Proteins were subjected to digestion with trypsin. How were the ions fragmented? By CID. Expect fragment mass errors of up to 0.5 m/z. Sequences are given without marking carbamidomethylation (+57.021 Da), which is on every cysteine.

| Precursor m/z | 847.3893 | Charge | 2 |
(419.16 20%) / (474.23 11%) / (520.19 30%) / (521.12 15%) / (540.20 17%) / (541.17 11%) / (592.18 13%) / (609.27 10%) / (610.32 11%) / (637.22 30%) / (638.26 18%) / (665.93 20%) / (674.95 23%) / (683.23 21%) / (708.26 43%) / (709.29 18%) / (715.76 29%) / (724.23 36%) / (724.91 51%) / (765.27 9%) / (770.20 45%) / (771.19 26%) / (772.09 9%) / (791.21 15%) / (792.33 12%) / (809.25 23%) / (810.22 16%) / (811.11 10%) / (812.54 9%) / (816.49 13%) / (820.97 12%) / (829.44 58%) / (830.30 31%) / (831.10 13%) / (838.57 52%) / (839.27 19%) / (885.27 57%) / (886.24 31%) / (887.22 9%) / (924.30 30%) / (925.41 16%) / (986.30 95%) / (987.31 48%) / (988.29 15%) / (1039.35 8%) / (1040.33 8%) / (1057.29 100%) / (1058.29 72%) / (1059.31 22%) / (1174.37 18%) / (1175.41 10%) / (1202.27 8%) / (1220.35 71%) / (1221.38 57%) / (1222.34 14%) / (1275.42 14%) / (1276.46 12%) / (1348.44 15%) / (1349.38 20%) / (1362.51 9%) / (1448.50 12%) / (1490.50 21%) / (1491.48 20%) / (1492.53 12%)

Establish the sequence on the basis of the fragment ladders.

In neutral form, the 2+ precursor at m/z 847.3893 has a mass of 1692.764 Da.

y series (read from the C-terminus; start 19.018, water plus a proton):
y 419.16: +400.14 = an unread stretch
y 520.19: +101.03 = T
y 683.23: +163.04 = a gap consistent with Y
y 770.20: +86.97 = S
y 885.27: +115.07 = D
y 986.30: +101.03 = T
y 1057.29: +70.99 = A
y 1220.35: +163.06 = Y
y 1348.44: +128.09 = K/Q
Taking the last y ion from MH+ leaves 345.33 = an unread stretch

Here is the b series, read from the N-terminus and starting from a proton (1.007):
b 474.23: +473.22 = an unread stretch
b 637.22: +162.99 = Y
b 708.26: +71.04 = A
b 809.25: +100.99 = T
b 924.30: +115.05 = D
b 1174.37: +250.07 = maybe H + L/I, or S + Y; order not shown
b 1275.42: +101.05 = T
b 1362.51: +87.09 = S
b 1490.50: +127.99 = K/Q
MH+ less water exceeds the last b ion by 185.26, corresponding to maybe A + N, or G + K/Q; order not shown

Partial sequence: (345.33 Da)(K/Q)YATDS(163.04 Da)TS(K/Q)(185.26 Da).

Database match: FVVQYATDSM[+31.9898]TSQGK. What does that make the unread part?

345.33: FVV, 345.205 by calculation
163.04: M[+31.9898], 163.030 by calculation
185.26: GK, 185.116 by calculation
The peptide's calculated mass is 1692.767 Da.

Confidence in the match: 90%
Assigned peaks:
y4 419.16
b4 474.23
y5 520.19
a5 609.27
b5 637.22
y12^2 674.95
y6 683.23
b6 708.26
b6 M+1 709.29
y13^2 724.23
y7 770.20
y7 M+1 771.19
b7-H2O 791.21
b7 809.25
parent-H2O^2 838.57
y8 885.27
y8 M+1 886.24
b8 924.30
b8 M+1 925.41
y9 986.30
y9 M+1 987.31
y10-H2O 1039.35
y10 1057.29
y10 M+1 1058.29
b10 1174.37
b10 M+1 1175.41
y11 1220.35
y11 M+1 1221.38
b11 1275.42
b11 M+1 1276.46
y12 1348.44
b12 1362.51
b13 1490.50
b13 M+1 1491.48